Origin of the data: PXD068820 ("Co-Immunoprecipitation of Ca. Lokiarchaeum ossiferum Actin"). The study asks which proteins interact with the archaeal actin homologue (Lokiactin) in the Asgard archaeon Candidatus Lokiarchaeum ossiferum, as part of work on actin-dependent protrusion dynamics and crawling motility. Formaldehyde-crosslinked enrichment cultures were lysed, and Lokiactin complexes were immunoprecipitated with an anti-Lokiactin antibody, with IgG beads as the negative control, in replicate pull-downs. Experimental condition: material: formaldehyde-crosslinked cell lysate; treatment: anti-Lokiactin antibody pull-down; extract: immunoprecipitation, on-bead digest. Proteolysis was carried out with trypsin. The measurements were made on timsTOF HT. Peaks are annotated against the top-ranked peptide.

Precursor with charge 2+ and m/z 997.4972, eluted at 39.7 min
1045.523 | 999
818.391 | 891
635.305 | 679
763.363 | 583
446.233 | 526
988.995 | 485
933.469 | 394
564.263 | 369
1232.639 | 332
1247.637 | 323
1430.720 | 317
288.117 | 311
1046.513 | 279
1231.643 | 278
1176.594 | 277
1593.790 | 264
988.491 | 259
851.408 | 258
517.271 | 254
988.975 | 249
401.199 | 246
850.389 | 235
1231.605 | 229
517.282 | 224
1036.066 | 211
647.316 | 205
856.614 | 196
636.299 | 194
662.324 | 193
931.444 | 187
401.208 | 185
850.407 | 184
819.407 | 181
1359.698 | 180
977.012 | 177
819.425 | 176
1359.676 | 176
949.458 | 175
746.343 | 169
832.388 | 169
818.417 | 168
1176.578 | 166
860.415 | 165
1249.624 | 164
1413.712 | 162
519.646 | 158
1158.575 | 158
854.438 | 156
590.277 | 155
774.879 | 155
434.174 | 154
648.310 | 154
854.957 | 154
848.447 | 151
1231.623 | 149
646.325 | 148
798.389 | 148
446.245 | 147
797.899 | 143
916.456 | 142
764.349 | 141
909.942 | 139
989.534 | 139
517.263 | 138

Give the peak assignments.
288.117	b3
401.199	b4
446.233	y4
517.271	y5
564.263	b5
635.305	b6
646.325	y6
746.343	b7-NH3
763.363	b7
818.391	y8
832.388	b8-H2O
850.389	b8
909.942	y17-NH3++
931.444	b9-H2O
949.458	b9
988.491	precursor-H2O++
988.975	precursor-NH3++
988.995	precursor-H2O++ iso1
1045.523	y10
1158.575	b11-H2O
1176.594	b11
1231.623	y12
1247.637	b12
1359.676	y13
1413.712	y14-NH3
1430.720	y14
1593.790	y15

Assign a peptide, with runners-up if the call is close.
ASELYAQSVNIATEAGNQK
Chance of being right: 0.99